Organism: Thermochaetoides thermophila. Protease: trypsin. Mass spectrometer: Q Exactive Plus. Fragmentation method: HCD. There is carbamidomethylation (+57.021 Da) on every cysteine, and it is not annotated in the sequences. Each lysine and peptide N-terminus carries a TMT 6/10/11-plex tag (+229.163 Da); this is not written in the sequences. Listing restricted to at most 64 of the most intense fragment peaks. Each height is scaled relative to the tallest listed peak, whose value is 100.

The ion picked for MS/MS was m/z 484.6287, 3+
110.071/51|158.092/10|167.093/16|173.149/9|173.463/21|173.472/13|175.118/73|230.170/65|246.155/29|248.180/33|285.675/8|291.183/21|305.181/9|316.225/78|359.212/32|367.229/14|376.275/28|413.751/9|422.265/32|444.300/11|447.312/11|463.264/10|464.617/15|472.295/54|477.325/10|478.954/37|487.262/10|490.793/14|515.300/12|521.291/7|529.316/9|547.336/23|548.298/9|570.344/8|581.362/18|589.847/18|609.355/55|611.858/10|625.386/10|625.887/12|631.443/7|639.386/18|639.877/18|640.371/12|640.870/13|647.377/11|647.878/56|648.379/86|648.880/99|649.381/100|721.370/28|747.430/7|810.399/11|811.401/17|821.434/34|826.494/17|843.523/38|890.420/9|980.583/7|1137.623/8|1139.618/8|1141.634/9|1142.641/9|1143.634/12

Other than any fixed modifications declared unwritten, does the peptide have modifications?
No, none to report.

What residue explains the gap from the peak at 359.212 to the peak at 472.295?
The peaks are 113.083 apart, matching leucine or isoleucine (L/I) with residue mass 113.084.

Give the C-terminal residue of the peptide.
That is arginine (R).

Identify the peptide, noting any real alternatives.
ELHPDKVR
Probability correct: 0.99

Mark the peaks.
- 175.12: y1
- 631.44: y3
- 316.23: y3^2
- 843.52: y5
- 422.27: y5^2
- 980.58: y6
- 490.79: y6^2
- 547.34: y7^2
- 359.21: b1
- 472.30: b2
- 609.36: b3
- 305.18: b3^2
- 821.43: b5
- 589.85: b6^2
- 639.39: b7^2
- 158.09: y1-17
- 826.49: y5-17
- 413.75: y5-17^2
- 444.30: a2
- 581.36: a3
- 478.95: precursor-17^3
- 570.34: internal PDK
- 110.07: imm. H
- 230.17: intact tag

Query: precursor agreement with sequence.
Error in ppm: -1.3 (calculated m/z 484.6293).